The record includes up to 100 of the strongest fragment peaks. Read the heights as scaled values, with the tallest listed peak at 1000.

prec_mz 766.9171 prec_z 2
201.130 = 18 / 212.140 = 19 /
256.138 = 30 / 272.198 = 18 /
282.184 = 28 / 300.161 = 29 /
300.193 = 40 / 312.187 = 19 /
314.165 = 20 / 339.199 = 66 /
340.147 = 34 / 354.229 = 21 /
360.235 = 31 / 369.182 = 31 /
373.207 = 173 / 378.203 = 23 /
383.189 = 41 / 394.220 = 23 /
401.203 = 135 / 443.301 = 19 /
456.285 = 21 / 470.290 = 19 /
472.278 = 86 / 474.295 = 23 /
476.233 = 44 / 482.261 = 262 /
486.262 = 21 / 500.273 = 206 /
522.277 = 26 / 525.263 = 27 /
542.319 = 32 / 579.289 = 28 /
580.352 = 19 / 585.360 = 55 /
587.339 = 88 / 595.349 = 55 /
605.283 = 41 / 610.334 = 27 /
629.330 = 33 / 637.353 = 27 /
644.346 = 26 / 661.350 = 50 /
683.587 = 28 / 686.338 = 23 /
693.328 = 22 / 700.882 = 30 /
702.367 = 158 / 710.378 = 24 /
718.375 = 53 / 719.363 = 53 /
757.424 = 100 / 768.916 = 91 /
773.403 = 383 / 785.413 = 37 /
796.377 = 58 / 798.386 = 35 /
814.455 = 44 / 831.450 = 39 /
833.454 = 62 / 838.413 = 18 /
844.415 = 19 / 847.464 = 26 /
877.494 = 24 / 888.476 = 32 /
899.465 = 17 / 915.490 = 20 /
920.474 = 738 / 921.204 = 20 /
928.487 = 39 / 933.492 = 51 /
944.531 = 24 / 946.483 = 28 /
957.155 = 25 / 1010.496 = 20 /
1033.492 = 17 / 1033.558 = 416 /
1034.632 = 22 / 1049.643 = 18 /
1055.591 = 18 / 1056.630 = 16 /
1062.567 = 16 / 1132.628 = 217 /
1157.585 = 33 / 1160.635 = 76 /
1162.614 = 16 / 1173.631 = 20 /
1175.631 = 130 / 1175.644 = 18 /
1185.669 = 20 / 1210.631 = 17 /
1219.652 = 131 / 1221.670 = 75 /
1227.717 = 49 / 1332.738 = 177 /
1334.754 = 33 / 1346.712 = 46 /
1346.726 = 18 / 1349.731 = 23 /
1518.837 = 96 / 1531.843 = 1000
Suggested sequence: AELSVIFADK(hib)PEK (90%)
Mods: hydroxyisobutyrylation on K10 | Molecular formula: C70H113N15O23 | Calculated mass: 1531.8134 Da | Error: +4.1 ppm | Matched intensity: 51% | Cleavages seen: 10 of 12 | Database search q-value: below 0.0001 | From protein: Long-chain-fatty-acid--CoA ligase 1 (Acsl1, P41216) | Position in protein: 194-206 | Protein's organism: Mus musculus | Precursor neutral mass: 1531.820 Da
Annotation:
282.184: LSV-H2O internal
300.193: LSV internal
373.207: y3
378.203: y6-H2O++
383.189: b4-H2O
401.203: b4
472.278: a5
482.261: b5-H2O
500.273: b5
587.339: y4
595.349: b6-H2O
610.334: y10++
629.330: b11++
702.367: y5
773.403: y6
831.450: b8
920.474: y7
928.487: b9-H2O
946.483: b9
1033.558: y8
1132.628: y9
1160.635: b10
1219.652: y10
1332.738: y11

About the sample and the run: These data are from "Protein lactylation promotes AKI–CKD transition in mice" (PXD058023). The sample comes from Mus musculus. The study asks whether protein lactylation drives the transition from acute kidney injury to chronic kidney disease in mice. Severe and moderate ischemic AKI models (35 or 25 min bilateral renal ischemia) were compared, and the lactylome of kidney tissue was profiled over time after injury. Experimental condition: material: kidney. enzyme=trypsin. Measured on timsTOF Pro. Where isotope peaks gave a fragment's charge, it was converted to its singly charged m/z.